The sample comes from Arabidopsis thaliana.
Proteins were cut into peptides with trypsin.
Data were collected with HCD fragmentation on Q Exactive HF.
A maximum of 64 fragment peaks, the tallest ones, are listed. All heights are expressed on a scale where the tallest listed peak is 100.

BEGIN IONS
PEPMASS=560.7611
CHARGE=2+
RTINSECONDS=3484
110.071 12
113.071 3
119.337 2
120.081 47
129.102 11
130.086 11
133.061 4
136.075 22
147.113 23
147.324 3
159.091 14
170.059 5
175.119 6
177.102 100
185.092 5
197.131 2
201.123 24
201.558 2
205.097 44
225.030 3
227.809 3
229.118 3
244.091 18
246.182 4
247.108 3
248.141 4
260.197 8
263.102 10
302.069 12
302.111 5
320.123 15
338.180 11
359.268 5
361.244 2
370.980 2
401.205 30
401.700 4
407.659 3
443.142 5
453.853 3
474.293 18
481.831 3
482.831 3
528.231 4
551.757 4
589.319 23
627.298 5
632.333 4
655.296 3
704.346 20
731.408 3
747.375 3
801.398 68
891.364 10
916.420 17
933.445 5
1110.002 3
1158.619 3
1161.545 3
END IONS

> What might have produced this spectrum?
GFDPDN[Deamidated]DLVK, probability 0.99

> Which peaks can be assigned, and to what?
[(177.10, "a_2"), (801.40, "y_7"), (120.08, "F immonium"), (205.10, "b_2"), (401.21, "y_7 2+"), (201.12, "internal DL-CO"), (589.32, "y_5"), (147.11, "y_1"), (704.35, "y_6"), (474.29, "y_4"), (916.42, "y_8"), (320.12, "b_3"), (130.09, "y_1-NH3"), (129.10, "y_1-H2O"), (263.10, "internal FD"), (443.14, "internal DPDN[Deamidated]"), (302.11, "b_3-H2O"), (359.27, "y_3"), (551.76, "precursor-H2O 2+"), (246.18, "y_2"), (655.30, "internal PDN[Deamidated]DLV"), (229.12, "internal DL")]

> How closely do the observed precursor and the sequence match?
The calculated m/z comes out at 560.7615, for an error of -0.7 ppm.

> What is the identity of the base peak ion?
That's a_2 at m/z 177.102, in other words the first 2 residues (GF), charge 1+, minus CO.

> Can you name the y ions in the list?
y1, y2, y3, y4, y5, y6, y7 and y8.

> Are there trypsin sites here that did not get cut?
No.